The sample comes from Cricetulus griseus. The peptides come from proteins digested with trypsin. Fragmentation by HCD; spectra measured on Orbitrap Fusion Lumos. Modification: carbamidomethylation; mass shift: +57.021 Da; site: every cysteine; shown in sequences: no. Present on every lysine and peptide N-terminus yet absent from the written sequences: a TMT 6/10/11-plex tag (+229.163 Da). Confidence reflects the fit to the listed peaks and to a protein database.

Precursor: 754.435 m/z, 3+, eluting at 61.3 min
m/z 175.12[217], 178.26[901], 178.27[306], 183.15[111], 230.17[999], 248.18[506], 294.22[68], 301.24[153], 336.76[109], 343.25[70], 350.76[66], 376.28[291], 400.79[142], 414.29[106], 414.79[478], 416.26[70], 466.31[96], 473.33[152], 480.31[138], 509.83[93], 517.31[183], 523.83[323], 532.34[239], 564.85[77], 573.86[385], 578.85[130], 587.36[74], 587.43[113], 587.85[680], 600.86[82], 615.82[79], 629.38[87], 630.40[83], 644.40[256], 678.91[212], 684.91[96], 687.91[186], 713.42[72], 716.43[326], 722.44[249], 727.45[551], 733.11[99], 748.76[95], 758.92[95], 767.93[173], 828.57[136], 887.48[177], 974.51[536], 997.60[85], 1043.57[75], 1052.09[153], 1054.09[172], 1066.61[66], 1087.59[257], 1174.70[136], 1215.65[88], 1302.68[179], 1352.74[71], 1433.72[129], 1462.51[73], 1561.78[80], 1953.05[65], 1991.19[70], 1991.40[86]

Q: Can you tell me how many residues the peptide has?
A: Peptide length = 16 residues.

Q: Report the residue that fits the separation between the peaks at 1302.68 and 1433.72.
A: That is a gap of 131.04, so it matches methionine (M) (residue mass 131.04).

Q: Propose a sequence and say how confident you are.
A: KLQMSQLSCPITALGR
Probability: 0.99
Next best: none close

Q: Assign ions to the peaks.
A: [(175.12, "y1"), (416.26, "y4"), (517.31, "y5"), (630.40, "y6"), (727.45, "y7"), (887.48, "y8"), (974.51, "y9"), (1087.59, "y10"), (1215.65, "y11"), (1302.68, "y12"), (1433.72, "y13"), (1561.78, "y14"), (587.43, "b1"), (294.22, "b1²⁺"), (350.76, "b2²⁺"), (828.57, "b3"), (414.79, "b3²⁺"), (480.31, "b4²⁺"), (523.83, "b5²⁺"), (1174.70, "b6"), (587.85, "b6²⁺"), (644.40, "b7²⁺"), (687.91, "b8²⁺"), (767.93, "b9²⁺"), (578.85, "b6-H2O²⁺"), (678.91, "b8-H2O²⁺"), (758.92, "b9-H2O²⁺"), (748.76, "prec-NH3³⁺"), (230.17, "intact tag")]

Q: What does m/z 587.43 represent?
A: For m/z 587.43, the assignment is b1: the first residue (K), charge 1+.

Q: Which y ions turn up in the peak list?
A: y1, y4, y5, y6, y7, y8, y9, y10, y11, y12, y13 and y14.

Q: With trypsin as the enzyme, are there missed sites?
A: After K1; 1 in total.

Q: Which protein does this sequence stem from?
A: Activating signal cointegrator 1 complex subunit 3 (Dhx37, A0A8C2MBM7), residues 753 to 768.